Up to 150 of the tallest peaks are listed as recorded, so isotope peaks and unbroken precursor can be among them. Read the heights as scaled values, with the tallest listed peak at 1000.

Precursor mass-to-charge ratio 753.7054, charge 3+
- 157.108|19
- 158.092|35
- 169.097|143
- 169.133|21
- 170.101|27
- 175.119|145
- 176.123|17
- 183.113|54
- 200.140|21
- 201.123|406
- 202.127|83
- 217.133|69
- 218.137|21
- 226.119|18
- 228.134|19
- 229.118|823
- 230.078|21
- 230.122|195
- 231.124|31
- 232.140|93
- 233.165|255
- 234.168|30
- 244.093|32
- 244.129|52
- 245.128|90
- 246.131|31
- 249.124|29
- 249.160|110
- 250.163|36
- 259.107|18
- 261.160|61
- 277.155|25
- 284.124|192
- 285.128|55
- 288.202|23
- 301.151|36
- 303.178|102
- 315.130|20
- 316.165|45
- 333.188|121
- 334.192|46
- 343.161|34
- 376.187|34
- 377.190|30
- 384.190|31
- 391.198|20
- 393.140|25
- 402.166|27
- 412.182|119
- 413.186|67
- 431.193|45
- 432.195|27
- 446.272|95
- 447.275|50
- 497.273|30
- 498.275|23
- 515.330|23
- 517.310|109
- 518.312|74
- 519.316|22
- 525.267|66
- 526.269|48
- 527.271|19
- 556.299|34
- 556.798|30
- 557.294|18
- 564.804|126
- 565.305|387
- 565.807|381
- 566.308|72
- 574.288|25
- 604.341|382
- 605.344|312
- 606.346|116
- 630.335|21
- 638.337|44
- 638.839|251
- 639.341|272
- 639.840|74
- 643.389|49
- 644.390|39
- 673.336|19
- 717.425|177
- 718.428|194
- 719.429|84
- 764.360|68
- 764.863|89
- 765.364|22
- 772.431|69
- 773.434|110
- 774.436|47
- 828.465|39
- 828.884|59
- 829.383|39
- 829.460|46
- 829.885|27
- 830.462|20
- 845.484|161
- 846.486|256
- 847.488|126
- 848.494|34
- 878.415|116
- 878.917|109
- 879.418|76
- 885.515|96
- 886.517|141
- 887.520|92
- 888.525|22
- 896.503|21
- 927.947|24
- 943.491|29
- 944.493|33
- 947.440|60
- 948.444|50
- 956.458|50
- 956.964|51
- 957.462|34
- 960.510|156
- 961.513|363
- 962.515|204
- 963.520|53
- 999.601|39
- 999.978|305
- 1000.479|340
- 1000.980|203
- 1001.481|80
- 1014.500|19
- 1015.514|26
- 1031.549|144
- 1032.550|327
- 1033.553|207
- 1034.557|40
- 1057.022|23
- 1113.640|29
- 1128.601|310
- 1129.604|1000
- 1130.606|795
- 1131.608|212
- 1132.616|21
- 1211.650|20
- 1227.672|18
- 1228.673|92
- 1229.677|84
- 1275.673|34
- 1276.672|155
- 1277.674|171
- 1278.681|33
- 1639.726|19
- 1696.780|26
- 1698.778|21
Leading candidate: FISGVVEGFYGRPWTMEQR
Confidence: very likely, 90%
PTMs: none
Formula: C104H151N27O28S
Calculated mass: 2258.0943 Da
Explained intensity: 16%
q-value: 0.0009
Neutral mass: 2258.094 Da
Stretches of unproven order: F1-I2, G8-R12, P13-E17
Fragment annotation:
  157.108 y1-18
  158.092 y1-17
  175.119 y1
  176.123 y1 isotope
  233.165 a2
  234.168 a2 isotope
  261.160 b2
  303.178 y2
  764.360 y12(2+)
  764.863 y12(2+) isotope
  765.364 y12(2+) 2nd isotope
  828.884 y13(2+)
  829.383 y13(2+) isotope
  829.885 y13(2+) 2nd isotope
  878.415 y14(2+)
  878.917 y14(2+) isotope
  879.418 y14(2+) 2nd isotope
  927.947 y15(2+)
  947.440 y7
  948.444 y7 isotope
  956.458 y16(2+)
  956.964 y16(2+) isotope
  957.462 y16(2+) 2nd isotope
  999.978 y17(2+)
  1000.479 y17(2+) isotope
  1000.980 y17(2+) 2nd isotope
  1001.481 y17(2+) 3rd isotope
  1639.726 y13-17

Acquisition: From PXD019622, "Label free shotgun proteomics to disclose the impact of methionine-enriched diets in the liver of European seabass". Source organism: Dicentrarchus labrax. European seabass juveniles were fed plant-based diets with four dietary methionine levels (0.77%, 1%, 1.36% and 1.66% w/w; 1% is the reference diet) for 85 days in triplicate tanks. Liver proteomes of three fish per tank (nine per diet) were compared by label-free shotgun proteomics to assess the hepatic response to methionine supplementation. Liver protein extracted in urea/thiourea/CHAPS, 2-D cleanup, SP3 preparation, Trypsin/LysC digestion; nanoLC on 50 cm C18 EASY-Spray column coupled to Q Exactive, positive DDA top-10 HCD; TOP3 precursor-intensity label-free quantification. The sample: material: liver; time: 85 days of feeding. Peptides were generated by digestion with trypsin. Run on Q Exactive.